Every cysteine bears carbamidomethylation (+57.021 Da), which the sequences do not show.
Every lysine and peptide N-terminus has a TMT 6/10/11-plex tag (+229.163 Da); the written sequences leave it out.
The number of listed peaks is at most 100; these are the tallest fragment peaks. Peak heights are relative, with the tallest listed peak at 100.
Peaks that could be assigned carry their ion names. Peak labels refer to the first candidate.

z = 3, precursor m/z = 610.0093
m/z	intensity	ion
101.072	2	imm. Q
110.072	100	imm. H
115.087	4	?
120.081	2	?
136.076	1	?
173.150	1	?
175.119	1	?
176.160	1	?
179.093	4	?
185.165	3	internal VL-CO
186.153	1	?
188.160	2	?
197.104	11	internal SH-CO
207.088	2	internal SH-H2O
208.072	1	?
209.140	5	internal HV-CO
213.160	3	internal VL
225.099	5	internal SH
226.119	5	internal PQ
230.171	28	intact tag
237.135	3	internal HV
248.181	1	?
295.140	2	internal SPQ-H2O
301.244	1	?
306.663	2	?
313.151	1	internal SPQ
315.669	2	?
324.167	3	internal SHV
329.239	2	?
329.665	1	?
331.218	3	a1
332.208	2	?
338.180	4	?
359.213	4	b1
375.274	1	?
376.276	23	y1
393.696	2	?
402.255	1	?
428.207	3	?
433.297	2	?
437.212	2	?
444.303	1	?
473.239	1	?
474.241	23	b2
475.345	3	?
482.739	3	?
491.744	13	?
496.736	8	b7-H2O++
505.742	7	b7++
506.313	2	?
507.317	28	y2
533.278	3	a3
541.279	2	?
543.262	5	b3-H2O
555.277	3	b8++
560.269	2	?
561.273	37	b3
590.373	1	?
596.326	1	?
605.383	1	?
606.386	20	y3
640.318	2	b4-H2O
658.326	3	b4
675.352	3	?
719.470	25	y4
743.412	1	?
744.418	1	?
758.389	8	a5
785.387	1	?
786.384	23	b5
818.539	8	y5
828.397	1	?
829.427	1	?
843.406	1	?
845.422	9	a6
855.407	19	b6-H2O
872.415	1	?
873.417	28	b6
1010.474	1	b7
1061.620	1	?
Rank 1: EDSPQSHVLVMK, probability 99%
Mods: only the fixed ones
Molecular formula: C74[13C]8H136N18[15N]2O24S
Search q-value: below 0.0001
Organism: Mus musculus
Measured neutral mass: 1827.006 Da

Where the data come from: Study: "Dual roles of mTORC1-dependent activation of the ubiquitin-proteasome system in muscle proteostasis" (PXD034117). Biological source: Mus musculus. Proteomics of mouse muscle with chronic mTORC1 stimulation through muscle-specific Tsc1 deletion, with or without PKB/Akt stimulation, compared with controls. The study tests how mTORC1 drives ubiquitin-proteasome system stimulation and muscle atrophy. Recorded for this sample: material: skeletal muscle. Protein cleavage by trypsin. MS/MS acquired on Q Exactive HF.